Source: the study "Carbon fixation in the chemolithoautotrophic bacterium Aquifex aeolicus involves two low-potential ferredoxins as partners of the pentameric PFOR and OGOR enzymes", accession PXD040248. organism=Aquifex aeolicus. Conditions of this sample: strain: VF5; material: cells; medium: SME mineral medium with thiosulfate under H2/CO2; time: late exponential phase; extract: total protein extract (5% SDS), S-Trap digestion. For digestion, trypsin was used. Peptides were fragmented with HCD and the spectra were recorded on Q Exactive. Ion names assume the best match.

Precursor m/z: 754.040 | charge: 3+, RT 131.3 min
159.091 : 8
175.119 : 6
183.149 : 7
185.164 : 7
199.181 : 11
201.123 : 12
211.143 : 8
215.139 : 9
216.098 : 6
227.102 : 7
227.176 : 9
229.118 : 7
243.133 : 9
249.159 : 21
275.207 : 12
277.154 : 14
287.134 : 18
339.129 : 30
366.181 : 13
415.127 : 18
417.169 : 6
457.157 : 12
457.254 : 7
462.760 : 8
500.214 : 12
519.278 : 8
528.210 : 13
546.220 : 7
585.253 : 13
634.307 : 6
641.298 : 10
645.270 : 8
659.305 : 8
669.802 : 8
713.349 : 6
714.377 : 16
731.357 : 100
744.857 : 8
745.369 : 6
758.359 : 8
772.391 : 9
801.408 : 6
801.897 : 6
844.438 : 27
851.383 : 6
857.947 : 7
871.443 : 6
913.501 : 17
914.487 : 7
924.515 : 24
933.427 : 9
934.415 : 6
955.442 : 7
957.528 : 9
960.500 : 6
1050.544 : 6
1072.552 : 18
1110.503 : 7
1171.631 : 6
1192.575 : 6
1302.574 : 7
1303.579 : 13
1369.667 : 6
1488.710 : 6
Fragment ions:
y6 714.377
y8 +PL 924.515
y8 2+ 462.760
y12 1369.667
b3 +TGQ 287.134
Putative IDs: {"TGQLSQYLDN[+0.9840]TNPLSELTHK": "30%", "TGQLSQYLDNTN[+0.9840]PLSELTHK": "25%"}
The fragments leave the site open.
Neutral mass: 2259.098 Da